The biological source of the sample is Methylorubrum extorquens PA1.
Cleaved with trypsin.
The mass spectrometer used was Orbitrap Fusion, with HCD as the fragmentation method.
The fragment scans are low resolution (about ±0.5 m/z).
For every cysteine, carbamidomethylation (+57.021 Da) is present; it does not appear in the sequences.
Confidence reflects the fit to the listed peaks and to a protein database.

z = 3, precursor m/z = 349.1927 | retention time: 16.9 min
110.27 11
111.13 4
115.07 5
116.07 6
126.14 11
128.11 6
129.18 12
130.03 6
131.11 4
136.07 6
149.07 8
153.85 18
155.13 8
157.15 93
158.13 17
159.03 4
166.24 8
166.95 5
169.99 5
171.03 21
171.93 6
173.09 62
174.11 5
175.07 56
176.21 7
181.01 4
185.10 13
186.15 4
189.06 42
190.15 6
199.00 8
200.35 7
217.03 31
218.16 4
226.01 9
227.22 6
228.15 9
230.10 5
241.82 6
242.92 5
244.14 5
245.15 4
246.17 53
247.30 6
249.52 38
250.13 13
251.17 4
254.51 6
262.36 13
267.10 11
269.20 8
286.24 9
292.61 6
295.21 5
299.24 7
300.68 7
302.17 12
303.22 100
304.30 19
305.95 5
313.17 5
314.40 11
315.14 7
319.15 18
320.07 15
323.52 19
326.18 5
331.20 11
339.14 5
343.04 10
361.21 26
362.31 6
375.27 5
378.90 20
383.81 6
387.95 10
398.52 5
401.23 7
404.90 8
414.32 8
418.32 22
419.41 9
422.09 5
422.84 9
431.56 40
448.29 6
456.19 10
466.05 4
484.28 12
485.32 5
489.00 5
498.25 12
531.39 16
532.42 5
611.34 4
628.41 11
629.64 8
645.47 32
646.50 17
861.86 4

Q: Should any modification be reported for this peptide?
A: No, there is none to report.

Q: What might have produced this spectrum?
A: ALSENLDKR, confident, 99%

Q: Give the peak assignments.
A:
- a2 or y1-H2O, 157.15
- y1, 175.07
- b2, 185.10
- y2-NH3, 286.24
- y2, 303.22
- y5 2+, 323.52
- y6 2+, 387.95
- y3, 418.32
- y3 13C, 419.41
- y7 2+, 431.56
- y4, 531.39
- y4 13C, 532.42
- b6, 628.41
- y5, 645.47
- y5 13C, 646.50

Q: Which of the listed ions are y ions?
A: y1, y2, y3, y4, y5, y6 and y7.

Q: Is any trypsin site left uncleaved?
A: Yes, 1; the enzyme did not cut after K8.

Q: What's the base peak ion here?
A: Peak at m/z 303.22, assigned y2: the last 2 residues (KR), charge 1+.